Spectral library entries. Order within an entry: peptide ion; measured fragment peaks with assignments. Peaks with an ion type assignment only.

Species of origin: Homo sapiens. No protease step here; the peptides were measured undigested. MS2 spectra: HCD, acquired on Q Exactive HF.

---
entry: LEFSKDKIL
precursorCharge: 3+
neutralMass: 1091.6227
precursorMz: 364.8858
mass: [703.4415,490.2801,488.3122,481.2757,459.2597,425.7587,415.7274,357.2166,352.2243,245.1883,244.1308,243.1359,227.1772,216.1357,215.1411,132.1033,120.0821,102.0563,86.0978,84.0821,84.0457]
h: [0.02,0.01,0.01,0.03,0.02,0.02,0.03,0.01,0.01,0.01,0.02,0.02,0.01,0.02,0.06,0.11,0.07,0.04,1.00,0.05,0.01]
ann: ["y6","y8²⁺","y4","b8²⁺","internal SKDK","y7²⁺","b7-H2O²⁺","internal DKI","y6²⁺","y2","internal KD","b2","y2-H2O","internal SK","a2","y1","Imm-F","Imm-E","Imm-L/I","Imm-K-NH3","Imm-E-H2O"]
Certainty: 0.99

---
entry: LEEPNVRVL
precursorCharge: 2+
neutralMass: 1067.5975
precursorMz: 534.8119
mass: [955.5278,937.5154,826.4846,808.4735,697.4412,600.3881,486.3444,467.2756,387.2743,372.1785,349.2244,344.1850,340.7098,311.1734,259.0951,243.1361,241.0835,231.1724,231.0996,215.1410,212.1047,132.1032,102.0563,87.0565,86.0977,84.0457]
h: [0.06,0.02,0.30,0.07,0.77,0.07,0.05,0.03,0.12,0.05,0.18,0.02,0.02,0.02,0.07,0.69,0.04,0.03,0.02,0.61,0.07,0.29,0.11,0.02,1.00,0.06]
ann: ["y8","b8","y7","y7-H2O","y6","y5","y4","internal PNVR","y3","b3","y6²⁺","a3","y6-NH3²⁺","internal PNV","internal EE","b2","internal EE-H2O","y2","internal EE-CO","a2","internal PN","y1","Imm-E","Imm-N","Imm-L/I","Imm-E-H2O"]
Certainty: 0.95

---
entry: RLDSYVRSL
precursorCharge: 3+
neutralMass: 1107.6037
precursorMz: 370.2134
mass: [637.3721,474.3076,472.2553,454.2445,444.2610,385.2205,375.2385,358.2115,270.1954,229.1455,136.0770,132.1033,112.0883,88.0404,86.0978]
h: [0.07,0.59,0.36,0.12,0.05,0.27,0.27,0.04,0.09,0.56,1.00,0.07,0.05,0.06,0.40]
ann: ["y5","y4","b4","b4-H2O","a4","b3","y3","y3-NH3","b2","y4-NH3²⁺","Imm-Y","y1","Imm-R-NH3","Imm-D","Imm-L/I"]
Certainty: 0.99

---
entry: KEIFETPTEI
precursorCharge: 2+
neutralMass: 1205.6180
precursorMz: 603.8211
mass: [1075.5415,946.4945,928.4855,748.3924,730.3809,720.3977,647.3434,560.2981,518.3034,500.2896,459.2485,441.2385,429.2012,378.1701,371.2310,353.2208,328.1533,310.1419,277.1210,261.1616,261.1471,258.1471,243.1360,240.1361,231.0998,213.0889,199.1091,181.0988,171.1144,132.1032,120.0820,102.0563,101.1086,86.0977,84.0821,84.0457]
h: [0.05,0.05,0.07,0.13,0.07,0.01,0.06,0.03,0.02,0.01,0.07,0.02,0.02,0.02,0.06,0.02,0.04,0.05,0.02,0.02,0.03,0.04,0.24,0.05,0.06,0.02,0.06,0.08,0.04,0.25,0.25,0.20,0.02,1.00,0.31,0.09]
ann: ["b9","b8","b8-H2O","b6","b6-H2O","a6","b5","y5","b4","b4-H2O","y4","y4-H2O","internal ETPT","internal FET","b3","b3-H2O","internal ETP","internal ETP-H2O","internal FE","internal IF","y2","b2","y2-H2O","b2-H2O","internal ET","internal ET-H2O","internal TP","internal TP-H2O","internal TP-CO","y1","Imm-F","Imm-E","a1","Imm-L/I","Imm-K-NH3","Imm-E-H2O"]
Certainty: 0.99

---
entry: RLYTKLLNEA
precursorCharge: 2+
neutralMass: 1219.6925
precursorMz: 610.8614
mass: [1002.6245,985.5971,888.5727,860.5774,775.4889,757.4805,747.4955,662.4037,602.3461,601.8535,566.3381,557.8209,557.3289,534.3076,516.2968,501.8130,493.2999,470.2638,446.2285,444.7906,433.2596,388.2482,379.2427,357.1806,341.2210,333.1430,331.7059,316.1165,315.1323,270.1942,244.0949,228.1364,227.1774,226.0842,219.0995,216.0997,201.0887,199.1823,136.0771,112.0880,102.0563,87.0566,86.0977]
h: [0.05,0.04,0.31,0.18,0.25,0.03,0.11,0.23,0.20,0.09,0.12,0.12,0.03,0.16,0.04,0.09,0.10,0.03,0.03,0.21,0.10,0.09,0.30,0.08,0.03,0.14,0.03,0.09,0.04,0.04,0.39,0.12,0.07,0.09,0.07,0.10,0.28,0.11,0.06,0.04,0.10,0.06,1.00]
ann: ["b8","b8-NH3","b7","a7","b6","b6-H2O","a6","b5","precursor-NH3²⁺","precursor-H2O²⁺","b9²⁺","b9-NH3²⁺","b9-H2O²⁺","b4","b4-H2O","b8²⁺","b8-NH3²⁺","internal LLNE","y4","b7²⁺","b3","b6²⁺","b6-H2O²⁺","internal LNE","internal LLN","y3","b5²⁺","y3-NH3","y3-H2O","b2","internal NE","internal LN","internal LL","internal NE-H2O","y2","internal NE-CO","y2-H2O","internal LL-CO","Imm-Y","Imm-R-NH3","Imm-E","Imm-N","Imm-L/I"]
Certainty: 0.99